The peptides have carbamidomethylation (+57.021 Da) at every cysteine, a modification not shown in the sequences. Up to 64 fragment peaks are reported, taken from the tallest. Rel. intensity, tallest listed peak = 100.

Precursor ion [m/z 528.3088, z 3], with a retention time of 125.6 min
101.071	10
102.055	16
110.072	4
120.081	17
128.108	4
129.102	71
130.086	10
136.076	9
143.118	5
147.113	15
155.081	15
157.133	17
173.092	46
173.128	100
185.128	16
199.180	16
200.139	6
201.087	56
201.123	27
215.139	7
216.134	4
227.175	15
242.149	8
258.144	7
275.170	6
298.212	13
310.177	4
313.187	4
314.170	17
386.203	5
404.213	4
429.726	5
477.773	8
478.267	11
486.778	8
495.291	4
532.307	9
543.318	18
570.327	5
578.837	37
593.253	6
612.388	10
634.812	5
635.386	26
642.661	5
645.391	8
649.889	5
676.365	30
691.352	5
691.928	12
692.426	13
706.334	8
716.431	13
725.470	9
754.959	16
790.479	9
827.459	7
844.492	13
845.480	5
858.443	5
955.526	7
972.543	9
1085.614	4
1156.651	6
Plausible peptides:
1) AEILALQQALKEQK - 0.99
Elemental formula: C70H123N19O22
Peak identities:
147.113  y1
275.170  y2
404.213  y3
532.307  y4
645.391  y5
716.431  y6
844.492  y7
972.543  y8
486.778  y8²⁺
1085.614  y9
543.318  y9²⁺
1156.651  y10
578.837  y10²⁺
635.386  y11²⁺
691.928  y12²⁺
201.087  b2
314.170  b3
129.102  y1-H2O
130.086  y1-NH3
258.144  y2-NH3
386.203  y3-H2O
827.459  y7-NH3
955.526  y8-NH3
477.773  y8-H2O²⁺
478.267  y8-NH3²⁺
570.327  y10-NH3²⁺
173.092  a2
157.133  internal LA-CO
185.128  internal LA
199.180  internal IL-CO
227.175  internal IL
242.149  internal LQ
298.212  internal ILA
313.187  internal ALQ
101.071  Q immonium
102.055  E immonium
692.426  y12²⁺ 13C

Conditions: Taxonomy: Homo sapiens. The sample: material: brain; extract: sarkosyl-insoluble fraction; method: label-free LC-MS/MS, Q Exactive Plus. Enzyme used for proteolysis: trypsin. The experiment used HCD for fragmentation.